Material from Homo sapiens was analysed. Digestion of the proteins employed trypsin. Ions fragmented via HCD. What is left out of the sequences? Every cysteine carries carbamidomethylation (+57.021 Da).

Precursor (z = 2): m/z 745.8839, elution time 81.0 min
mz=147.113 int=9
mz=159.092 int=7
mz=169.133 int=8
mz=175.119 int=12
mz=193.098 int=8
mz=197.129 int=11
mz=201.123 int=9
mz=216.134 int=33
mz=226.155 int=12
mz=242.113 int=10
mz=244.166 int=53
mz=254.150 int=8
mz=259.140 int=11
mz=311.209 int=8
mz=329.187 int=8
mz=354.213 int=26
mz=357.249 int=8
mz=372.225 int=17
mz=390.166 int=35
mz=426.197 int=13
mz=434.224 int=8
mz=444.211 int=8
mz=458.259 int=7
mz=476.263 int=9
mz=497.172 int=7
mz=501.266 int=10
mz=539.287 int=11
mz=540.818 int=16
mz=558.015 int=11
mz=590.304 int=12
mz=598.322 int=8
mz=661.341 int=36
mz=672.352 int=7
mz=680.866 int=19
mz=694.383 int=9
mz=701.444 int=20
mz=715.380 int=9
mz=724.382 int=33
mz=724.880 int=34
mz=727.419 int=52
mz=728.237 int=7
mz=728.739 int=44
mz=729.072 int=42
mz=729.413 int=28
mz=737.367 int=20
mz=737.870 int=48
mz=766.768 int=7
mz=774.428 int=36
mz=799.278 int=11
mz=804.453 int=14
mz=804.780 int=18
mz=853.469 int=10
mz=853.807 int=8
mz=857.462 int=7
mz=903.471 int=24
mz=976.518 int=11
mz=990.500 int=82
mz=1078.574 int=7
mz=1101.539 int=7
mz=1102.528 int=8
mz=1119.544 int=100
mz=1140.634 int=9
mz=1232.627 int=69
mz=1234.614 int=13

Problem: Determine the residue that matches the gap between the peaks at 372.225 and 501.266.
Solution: Peak-to-peak difference 129.041; matches glutamate (E), residue mass 129.043.

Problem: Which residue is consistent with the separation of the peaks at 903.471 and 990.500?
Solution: gap=87.029; residue=serine (S); residue mass=87.032

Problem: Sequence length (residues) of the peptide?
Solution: Residue count: 13.

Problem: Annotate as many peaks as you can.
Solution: 175.12 y1, 242.11 b2-17, 259.14 b2, 354.21 b3-18, 372.23 b3, 458.26 internal-KLES, 476.26 y4, 501.27 b4, 590.30 y5, 661.34 y6, 672.35 y12-17(2+), 680.87 y12(2+), 737.37 precursor-17(2+), 774.43 y7, 903.47 y8, 990.50 y9, 1101.54 y10-18, 1119.54 y10, 1232.63 y11

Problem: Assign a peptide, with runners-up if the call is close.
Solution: (+43.01)-SKLESELANFGPR (confidence 99%)